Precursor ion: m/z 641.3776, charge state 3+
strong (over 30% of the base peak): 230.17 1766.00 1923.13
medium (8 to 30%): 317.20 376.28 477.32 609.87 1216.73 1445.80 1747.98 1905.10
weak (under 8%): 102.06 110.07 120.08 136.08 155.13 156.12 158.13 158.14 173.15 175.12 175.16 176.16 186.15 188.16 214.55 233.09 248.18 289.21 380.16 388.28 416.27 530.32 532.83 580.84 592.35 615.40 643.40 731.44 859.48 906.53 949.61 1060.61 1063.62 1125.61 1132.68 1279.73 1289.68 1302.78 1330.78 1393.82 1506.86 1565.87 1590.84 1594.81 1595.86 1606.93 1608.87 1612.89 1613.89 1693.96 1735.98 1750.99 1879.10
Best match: [TMT6plex]-SVNLSENK[TMT6plex]DTK[TMT6plex]
Match probability: 99%
Other candidates: n/a
Mass error: +1.1 ppm; Matched intensity: 27%; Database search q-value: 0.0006; Protein: Trafficking protein particle complex subunit 8 (TRAPPC8, Q9Y2L5); Residues: 1137-1147; Organism: Homo sapiens; Measured neutral mass: 1921.111 Da
Annotated peaks: 102.06 imm. E; 230.17 tag ion; 289.21 a1; 317.20 b1; 376.28 y1; 388.28 a2; 416.27 b2; 477.32 y2; 530.32 b3; 592.35 y3; 615.40 a4; 643.40 b4; 859.48 b6; 949.61 y4; 1279.73 y7; 1302.78 a8; 1330.78 b8; 1445.80 b9; 1506.86 y9

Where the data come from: Species: Homo sapiens. Sample details: strain: iPSC line with NKX2-1 GFP and SFTPC tdTomato reporters; material: iPSC-derived alveolar epithelial type 2 cells; genotype: doxycycline-inducible KRAS G12D in AAVS1; extract: whole proteome; tmt mix: doxycycline vs vehicle. Proteolysis was carried out with trypsin. Measured on Q Exactive HF-X. Where isotope peaks gave a fragment's charge, it was converted to its singly charged m/z.